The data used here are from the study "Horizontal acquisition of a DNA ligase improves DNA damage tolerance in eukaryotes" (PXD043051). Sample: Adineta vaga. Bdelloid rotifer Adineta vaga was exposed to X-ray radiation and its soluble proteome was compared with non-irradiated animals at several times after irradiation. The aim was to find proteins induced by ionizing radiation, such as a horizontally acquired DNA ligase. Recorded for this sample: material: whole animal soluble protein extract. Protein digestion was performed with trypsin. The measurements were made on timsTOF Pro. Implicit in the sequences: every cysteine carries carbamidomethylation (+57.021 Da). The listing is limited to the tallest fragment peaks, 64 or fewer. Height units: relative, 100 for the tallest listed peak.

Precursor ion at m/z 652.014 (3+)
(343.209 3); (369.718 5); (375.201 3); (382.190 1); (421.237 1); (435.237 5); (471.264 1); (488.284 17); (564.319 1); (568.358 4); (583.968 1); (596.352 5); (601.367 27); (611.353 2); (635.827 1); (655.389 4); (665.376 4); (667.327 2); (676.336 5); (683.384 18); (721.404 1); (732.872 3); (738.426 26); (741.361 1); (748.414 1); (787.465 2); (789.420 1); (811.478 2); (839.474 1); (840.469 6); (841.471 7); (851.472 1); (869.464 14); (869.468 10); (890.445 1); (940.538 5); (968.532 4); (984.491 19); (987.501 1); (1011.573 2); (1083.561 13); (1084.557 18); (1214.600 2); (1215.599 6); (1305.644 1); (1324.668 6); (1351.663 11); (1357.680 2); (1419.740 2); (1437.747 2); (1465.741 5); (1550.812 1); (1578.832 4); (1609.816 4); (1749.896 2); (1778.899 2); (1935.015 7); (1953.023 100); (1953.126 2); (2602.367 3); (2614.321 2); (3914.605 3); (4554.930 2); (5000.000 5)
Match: SVRPGVSWTDMHLLAER
Probability correct: 45%
Other possibilities: SVRPGVSWTDMHLIAER (45%)
Mass alone cannot separate the I and L versions.
Precursor neutral mass: 1953.020 Da
Fragment assignments (best match):
(343.209 3) (b3); (369.718 5) (y6^2); (375.201 3) (y3); (382.190 1) (internal MHL); (421.237 1) (?); (435.237 5) (b8^2); (471.264 1) (?); (488.284 17) (y4); (564.319 1) (?); (568.358 4) (a6); (583.968 1) (?); (596.352 5) (b6); (601.367 27) (y5); (611.353 2) (?); (635.827 1) (?); (655.389 4) (a7); (665.376 4) (b7-H2O); (667.327 2) (?); (676.336 5) (?); (683.384 18) (b7); (721.404 1) (y6-NH3); (732.872 3) (?); (738.426 26) (y6); (741.361 1) (?); (748.414 1) (?); (787.465 2) (?); (789.420 1) (?); (811.478 2) (?); (839.474 1) (?); (840.469 6) (?); (841.471 7) (a8); (851.472 1) (?); (869.464 14) (b8); (869.468 10) (y7); (890.445 1) (b16^2); (940.538 5) (?); (968.532 4) (?); (984.491 19) (y8); (987.501 1) (?); (1011.573 2) (?); (1083.561 13) (?); (1084.557 18) (?); (1214.600 2) (?); (1215.599 6) (?); (1305.644 1) (?); (1324.668 6) (?); (1351.663 11) (?); (1357.680 2) (?); (1419.740 2) (?); (1437.747 2) (?); (1465.741 5) (?); (1550.812 1) (?); (1578.832 4) (?); (1609.816 4) (?); (1749.896 2) (y15-H2O); (1778.899 2) (?); (1935.015 7) (?); (1953.023 100) (?); (1953.126 2) (?); (2602.367 3) (?); (2614.321 2) (?); (3914.605 3) (?); (4554.930 2) (?); (5000.000 5) (?)